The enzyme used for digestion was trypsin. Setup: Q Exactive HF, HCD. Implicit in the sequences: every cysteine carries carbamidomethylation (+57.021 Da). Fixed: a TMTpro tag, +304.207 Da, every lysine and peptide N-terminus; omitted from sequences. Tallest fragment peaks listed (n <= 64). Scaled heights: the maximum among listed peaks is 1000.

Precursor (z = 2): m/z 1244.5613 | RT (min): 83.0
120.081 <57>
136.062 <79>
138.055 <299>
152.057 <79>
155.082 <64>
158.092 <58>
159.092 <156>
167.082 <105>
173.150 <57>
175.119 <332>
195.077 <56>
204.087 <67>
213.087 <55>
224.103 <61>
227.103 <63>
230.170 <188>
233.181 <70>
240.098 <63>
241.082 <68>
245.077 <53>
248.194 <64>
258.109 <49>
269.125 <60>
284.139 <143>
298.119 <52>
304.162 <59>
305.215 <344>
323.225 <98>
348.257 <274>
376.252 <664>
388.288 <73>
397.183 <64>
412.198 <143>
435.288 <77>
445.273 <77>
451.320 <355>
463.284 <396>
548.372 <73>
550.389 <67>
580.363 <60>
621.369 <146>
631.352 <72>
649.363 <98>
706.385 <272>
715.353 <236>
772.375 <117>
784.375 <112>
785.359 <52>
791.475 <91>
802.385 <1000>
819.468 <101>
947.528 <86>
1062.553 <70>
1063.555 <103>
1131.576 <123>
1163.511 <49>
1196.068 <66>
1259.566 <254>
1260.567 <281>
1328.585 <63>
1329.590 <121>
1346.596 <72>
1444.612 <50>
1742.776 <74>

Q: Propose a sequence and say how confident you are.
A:
- ASWGLQDS[Phospho]PGSTDSPWQER, 0.99

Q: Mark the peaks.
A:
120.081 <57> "?"
136.062 <79> "?"
138.055 <299> "?"
152.057 <79> "?"
155.082 <64> "int PG"
158.092 <58> "y1-NH3"
159.092 <156> "W immonium"
167.082 <105> "?"
173.150 <57> "?"
175.119 <332> "y1"
195.077 <56> "?"
204.087 <67> "?"
213.087 <55> "?"
224.103 <61> "?"
227.103 <63> "?"
230.170 <188> "?"
233.181 <70> "?"
240.098 <63> "int QE-H2O"
241.082 <68> "?"
245.077 <53> "?"
248.194 <64> "?"
258.109 <49> "int QE"
269.125 <60> "?"
284.139 <143> "int PW"
298.119 <52> "?"
304.162 <59> "y2"
305.215 <344> "tag ion"
323.225 <98> "?"
348.257 <274> "a1"
376.252 <664> "b1"
388.288 <73> "?"
397.183 <64> "?"
412.198 <143> "int PWQ"
435.288 <77> "a2"
445.273 <77> "b2-H2O"
451.320 <355> "?"
463.284 <396> "b2"
548.372 <73> "?"
550.389 <67> "?"
580.363 <60> "?"
621.369 <146> "a3"
631.352 <72> "b3-H2O"
649.363 <98> "b3"
706.385 <272> "b4"
715.353 <236> "y5"
772.375 <117> "?"
784.375 <112> "y6-H2O"
785.359 <52> "y6-NH3"
791.475 <91> "a5"
802.385 <1000> "y6"
819.468 <101> "b5"
947.528 <86> "b6"
1062.553 <70> "b7"
1063.555 <103> "?"
1131.576 <123> "b8-H3PO4"
1163.511 <49> "?"
1196.068 <66> "?"
1259.566 <254> "y11"
1260.567 <281> "y11 13C"
1328.585 <63> "y12-H3PO4"
1329.590 <121> "?"
1346.596 <72> "?"
1444.612 <50> "?"
1742.776 <74> "?"

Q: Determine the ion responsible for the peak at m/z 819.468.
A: The ion at m/z 819.468 is b5, corresponding to the first 5 residues (ASWGL), charge 1+.

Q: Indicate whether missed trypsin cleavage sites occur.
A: None were missed.

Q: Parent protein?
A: Inner centromere protein (Incenp, Q9WU62), residues 238 to 256.